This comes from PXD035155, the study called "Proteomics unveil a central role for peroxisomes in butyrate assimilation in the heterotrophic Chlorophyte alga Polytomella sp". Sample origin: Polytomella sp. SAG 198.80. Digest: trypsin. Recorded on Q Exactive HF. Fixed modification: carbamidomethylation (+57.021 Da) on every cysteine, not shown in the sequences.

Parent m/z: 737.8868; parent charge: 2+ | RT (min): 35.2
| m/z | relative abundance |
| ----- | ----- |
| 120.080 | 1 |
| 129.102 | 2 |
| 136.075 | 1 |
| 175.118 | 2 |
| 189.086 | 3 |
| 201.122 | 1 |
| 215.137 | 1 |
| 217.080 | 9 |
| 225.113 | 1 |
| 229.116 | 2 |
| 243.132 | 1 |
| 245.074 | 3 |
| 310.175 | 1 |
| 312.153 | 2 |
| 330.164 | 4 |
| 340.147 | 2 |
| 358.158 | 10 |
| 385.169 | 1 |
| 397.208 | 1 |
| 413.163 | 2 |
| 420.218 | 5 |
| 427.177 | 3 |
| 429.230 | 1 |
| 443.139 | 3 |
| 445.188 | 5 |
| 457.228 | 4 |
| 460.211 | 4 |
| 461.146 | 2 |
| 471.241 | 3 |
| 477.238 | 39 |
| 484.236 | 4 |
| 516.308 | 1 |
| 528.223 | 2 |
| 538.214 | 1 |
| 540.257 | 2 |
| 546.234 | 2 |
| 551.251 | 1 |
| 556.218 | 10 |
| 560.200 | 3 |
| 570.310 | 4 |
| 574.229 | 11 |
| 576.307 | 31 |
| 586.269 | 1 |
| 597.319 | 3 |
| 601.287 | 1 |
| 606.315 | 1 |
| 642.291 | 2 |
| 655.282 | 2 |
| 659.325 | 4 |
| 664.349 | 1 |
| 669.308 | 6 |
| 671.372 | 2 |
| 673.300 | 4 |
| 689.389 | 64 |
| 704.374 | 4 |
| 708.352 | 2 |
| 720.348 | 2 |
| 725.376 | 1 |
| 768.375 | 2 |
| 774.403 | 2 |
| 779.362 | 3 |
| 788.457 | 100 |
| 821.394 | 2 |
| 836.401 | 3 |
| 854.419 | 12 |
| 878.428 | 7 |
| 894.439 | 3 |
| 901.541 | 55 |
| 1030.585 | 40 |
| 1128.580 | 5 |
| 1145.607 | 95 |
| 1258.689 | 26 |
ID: SEIDEIVLVGGSTR
Confidence in the match: 0.99
Competing matches: -
PTMs: none; Molecular formula: C62H107N17O24; Theoretical neutral mass: 1473.7675 Da; Error: -5.7 ppm; Explained intensity: 85%; Backbone bonds with an ion: 10 of 13; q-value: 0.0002; Protein: Uncharacterized protein (PPAR00522_LOCUS9605, A0A7S0UZ16); Measured neutral mass: 1473.759 Da
Peak annotations:
- y1, 175.118
- y4, 420.218
- y5, 477.238
- y6, 576.307
- y7, 689.389
- y8, 788.457
- y9, 901.541
- y10, 1030.585
- y11, 1145.607
- y12, 1258.689
- b2, 217.080
- b3, 330.164
- b4, 445.188
- b5, 574.229
- y5-NH3, 460.211
- y7-H2O, 671.372
- y11-NH3, 1128.580
- b3-H2O, 312.153
- b4-H2O, 427.177
- b5-H2O, 556.218
- b6-H2O, 669.308
- b7-H2O, 768.375
- a2, 189.086
- a5, 546.234
- int. ID-CO, 201.122
- int. EI-CO, 215.137
- int. ID, 229.116
- int. EI, 243.132
- int. DE, 245.074
- int. EID-H2O, 340.147
- int. EID, 358.158
- int. DEIV, 457.228
- int. IDEI, 471.241
Likely co-fragmented peptide: SKELTTEIDNNIEQISSYK (3+, m/z 738.03): y2 310.175, y3 397.208, y4 484.236, y5 597.319, y6 725.376, y7 854.419